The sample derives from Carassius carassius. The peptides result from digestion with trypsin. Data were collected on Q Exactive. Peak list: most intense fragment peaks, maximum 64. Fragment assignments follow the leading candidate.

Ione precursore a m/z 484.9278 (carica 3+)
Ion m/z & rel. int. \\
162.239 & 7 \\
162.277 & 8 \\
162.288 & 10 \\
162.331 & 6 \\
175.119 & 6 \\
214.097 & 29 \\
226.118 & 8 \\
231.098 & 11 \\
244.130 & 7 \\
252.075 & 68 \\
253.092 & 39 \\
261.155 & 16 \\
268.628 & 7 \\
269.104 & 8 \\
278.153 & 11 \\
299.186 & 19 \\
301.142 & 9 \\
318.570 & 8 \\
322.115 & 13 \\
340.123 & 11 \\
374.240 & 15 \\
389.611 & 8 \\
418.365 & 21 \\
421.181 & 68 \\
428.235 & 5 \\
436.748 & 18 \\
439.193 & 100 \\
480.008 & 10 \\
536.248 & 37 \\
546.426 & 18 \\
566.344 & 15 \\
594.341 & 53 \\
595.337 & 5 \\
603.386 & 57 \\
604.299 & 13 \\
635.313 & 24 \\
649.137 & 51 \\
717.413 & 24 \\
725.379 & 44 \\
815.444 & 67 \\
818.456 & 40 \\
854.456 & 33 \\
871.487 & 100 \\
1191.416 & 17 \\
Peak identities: {"y2-NH3": 244.130, "b2": 253.092, "y2": 261.155, "b5++": 268.628, "b3-H2O": 322.115, "b3": 340.123, "y3": 374.240, "b4-H2O": 421.181, "b4": 439.193, "b5": 536.248, "b6": 635.313, "y6": 717.413, "y7": 818.456}
Candidates:
1. DHSVPVTTELLNK | firm
Modifications: none; Molecular formula: C63H105N17O22; Calculated mass: 1451.7620 Da; Matched intensity: 35%; Bonds covered: 8 of 12; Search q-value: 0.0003; Residues whose order the peaks leave open: D1-H2, T8-L10, N12-K13